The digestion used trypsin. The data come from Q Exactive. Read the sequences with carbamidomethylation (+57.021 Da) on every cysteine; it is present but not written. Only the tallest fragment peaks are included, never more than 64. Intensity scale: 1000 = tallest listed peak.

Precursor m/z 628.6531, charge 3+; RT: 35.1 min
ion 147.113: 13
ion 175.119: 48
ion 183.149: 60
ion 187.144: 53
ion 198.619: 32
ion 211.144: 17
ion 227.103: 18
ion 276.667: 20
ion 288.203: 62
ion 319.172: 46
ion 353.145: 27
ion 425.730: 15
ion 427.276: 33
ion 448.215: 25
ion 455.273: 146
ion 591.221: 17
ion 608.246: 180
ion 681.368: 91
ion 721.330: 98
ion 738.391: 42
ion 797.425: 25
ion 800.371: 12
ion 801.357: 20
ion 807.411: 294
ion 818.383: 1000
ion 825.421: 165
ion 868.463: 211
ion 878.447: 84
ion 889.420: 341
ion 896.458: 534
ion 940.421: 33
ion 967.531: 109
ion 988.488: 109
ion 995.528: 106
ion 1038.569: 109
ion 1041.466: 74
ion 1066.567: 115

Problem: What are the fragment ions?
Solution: y1 (175.119); internal LP-CO (183.149); internal LP (211.144); internal PE (227.103); b5++ (276.667); y3 (319.172); a4 (427.276); y4 (448.215); b4 (455.273); y5-NH3 (591.221); y5 (608.246); b6 (681.368); y6 (721.330); b7 (738.391); a8 (797.425); y7-H2O (800.371); y7-NH3 (801.357); b8-H2O (807.411); y7 (818.383); b8 (825.421); a9 (868.463); b9-H2O (878.447); y8 (889.420); b9 (896.458); a10 (967.531); y9 (988.488); b10 (995.528); a11 (1038.569); b11 (1066.567)

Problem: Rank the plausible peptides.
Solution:
- RGQLPEGSAVAPICEGSR, confident